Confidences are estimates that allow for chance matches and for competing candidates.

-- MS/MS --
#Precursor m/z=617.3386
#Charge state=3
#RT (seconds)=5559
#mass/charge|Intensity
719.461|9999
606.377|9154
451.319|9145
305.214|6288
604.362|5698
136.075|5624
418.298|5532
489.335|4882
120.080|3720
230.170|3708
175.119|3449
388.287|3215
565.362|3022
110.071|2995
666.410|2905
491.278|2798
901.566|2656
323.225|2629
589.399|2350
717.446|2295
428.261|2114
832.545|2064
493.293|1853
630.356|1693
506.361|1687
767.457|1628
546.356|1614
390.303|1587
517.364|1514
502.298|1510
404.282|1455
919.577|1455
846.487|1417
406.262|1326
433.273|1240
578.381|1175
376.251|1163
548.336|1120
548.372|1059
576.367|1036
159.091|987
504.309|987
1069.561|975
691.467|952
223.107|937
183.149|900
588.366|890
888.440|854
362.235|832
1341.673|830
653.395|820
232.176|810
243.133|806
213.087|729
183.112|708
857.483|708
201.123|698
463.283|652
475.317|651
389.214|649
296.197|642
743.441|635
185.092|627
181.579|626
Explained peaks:
175.119  y1
389.214  y3
502.298  y4
630.356  y5
743.441  y6
857.483  y7
362.235  b1
491.278  b2
604.362  b3
717.446  b4
846.487  b5
1069.561  y9-64
463.283  a2
576.367  a3
305.214  whole tag
Candidates:
1) [+304.2071]-GELIEM[+15.9949]NLQIVDR: secure
Calculated mass: 1848.9940 Da
Precursor mass error: -0.0 ppm
Source protein: Ribosome quality control complex subunit NEMF (Nemf, Q8CCP0)
Order taken from the database: V11-D12

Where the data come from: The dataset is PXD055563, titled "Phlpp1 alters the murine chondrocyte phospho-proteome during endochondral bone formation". In terms of species, the sample is from Mus musculus. The sample: material: chondrocytes; extract: total protein (unenriched); fraction: 09. The protein sample was treated with trypsin for digestion. The peptides were measured on Orbitrap Fusion Lumos.